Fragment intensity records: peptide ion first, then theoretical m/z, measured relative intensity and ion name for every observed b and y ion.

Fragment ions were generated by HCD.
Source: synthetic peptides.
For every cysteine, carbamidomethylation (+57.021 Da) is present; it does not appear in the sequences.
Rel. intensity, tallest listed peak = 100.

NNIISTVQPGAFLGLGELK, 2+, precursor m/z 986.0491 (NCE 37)
147.113	3	y1+
229.093	100	b2+
260.197	8	y2+
342.177	72	b3+
389.239	2	y3+
446.261	12	y4+
455.261	9	b4+
542.293	2	b5+
559.345	8	y5+
616.366	28	y6+
729.451	13	y7+
876.519	9	y8+
947.556	3	y9+
1004.578	5	y10+
1101.630	46	y11+
1229.689	2	y12+
1328.757	3	y13+
1429.805	2	y14+
1516.837	6	y15+
1629.921	2	y16+

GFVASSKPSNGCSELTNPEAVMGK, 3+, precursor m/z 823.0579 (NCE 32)
147.113	6	y1+
204.134	35	y2+
205.097	90	b2+
304.166	67	b3+
335.175	62	y3+
366.191	11	y7++
375.203	13	b4+
434.243	31	y4+
462.235	8	b5+
505.280	21	y5+
549.267	5	b6+
634.323	5	y6+
677.362	4	b7+
731.376	100	y7+
811.878	4	b16++
845.419	36	y8+
895.906	18	y17++
946.466	55	y9+
959.953	5	y18++
975.489	4	b10+
1003.470	6	y19++
1032.511	4	b11+
1046.985	13	y20++
1059.550	25	y10+
1082.504	22	y21++
1132.038	7	y22++
1132.520	5	b22++
1188.593	10	y11+
1192.542	4	b12+
1275.625	14	y12+
1408.616	9	b14+
1790.805	6	y17+

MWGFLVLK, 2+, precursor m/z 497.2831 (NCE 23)
147.113	3	y1+
260.197	3	y2+
318.127	36	b2+
359.265	2	y3+
375.149	2	b3+
431.763	7	y7++
472.349	2	y4+
619.418	3	y5+
676.439	100	y6+
734.369	2	b6+
847.453	2	b7+
862.519	48	y7+

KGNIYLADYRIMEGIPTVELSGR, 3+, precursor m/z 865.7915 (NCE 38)
175.119	33	y1+
186.124	6	b2+
232.140	5	y2+
300.167	14	b3+
319.172	9	y3+
413.251	11	b4+
429.738	3	y8++
432.257	24	y4+
561.299	12	y5+
576.314	5	b5+
660.367	8	y6+
689.398	3	b6+
761.415	12	y7+
779.424	3	y14++
858.468	50	y8+
860.956	100	y15++
875.462	6	b8+
918.470	3	y16++
953.988	14	y17++
971.552	4	y9+
1010.530	16	y18++
1028.573	17	y10+
1092.062	32	y19++
1148.604	8	y20++
1157.616	9	y11+
1234.136	13	y22++
1288.657	8	y12+
1401.741	3	y13+

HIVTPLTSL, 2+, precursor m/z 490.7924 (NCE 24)
110.071	2	imm(H)
132.102	24	y1+
219.134	100	y2+
251.150	12	b2+
274.663	13	b5++
320.182	18	y3+
331.205	9	b6++
350.219	7	b3+
381.729	24	b7++
425.245	5	b8++
451.266	22	b4+
530.318	7	y5+
548.319	3	b5+
631.366	2	y6+
661.403	66	b6+
762.451	62	b7+
849.483	23	b8+

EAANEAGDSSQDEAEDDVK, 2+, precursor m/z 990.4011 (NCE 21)
147.113	18	y1+
201.087	3	b2+
246.181	19	y2+
272.124	4	b3+
361.208	13	y3+
386.167	14	b4+
476.235	27	y4+
515.210	36	b5+
568.241	20	y10++
586.247	36	b6+
605.278	23	y5+
643.268	6	b7+
676.315	33	y6+
733.300	4	y14++
758.295	21	b8+
797.821	9	y15++
805.357	15	y7+
845.327	11	b9+
854.843	42	y16++
890.361	46	y17++
920.384	32	y8+
925.880	4	y18++
932.359	5	b10+
1048.443	18	y9+
1060.418	10	b11+
1135.475	34	y10+
1175.445	9	b12+
1222.507	48	y11+
1304.487	10	b13+
1337.534	24	y12+
1375.524	8	b14+
1394.555	100	y13+
1465.593	67	y14+
1504.567	6	b15+
1594.635	15	y15+
1619.594	5	b16+
1708.678	5	y16+
1734.621	7	b17+
1833.689	6	b18+

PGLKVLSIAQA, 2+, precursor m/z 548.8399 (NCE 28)
155.081	8	b2+
218.114	70	y2+
268.166	11	b3+
289.151	36	y3+
396.261	12	b4+
404.768	8	b8++
440.287	27	b9++
489.267	14	y5+
495.329	20	b5+
504.316	97	b10++
608.413	30	b6+
695.445	18	b7+
808.529	67	b8+
879.566	100	b9+

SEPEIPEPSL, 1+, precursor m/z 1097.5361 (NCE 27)
316.187	56	y3+
443.177	13	b4+
445.229	1	y4+
542.282	100	y5+
556.261	24	b5+
653.314	2	b6+
655.366	6	y6+
782.357	7	b7+
881.461	21	y8+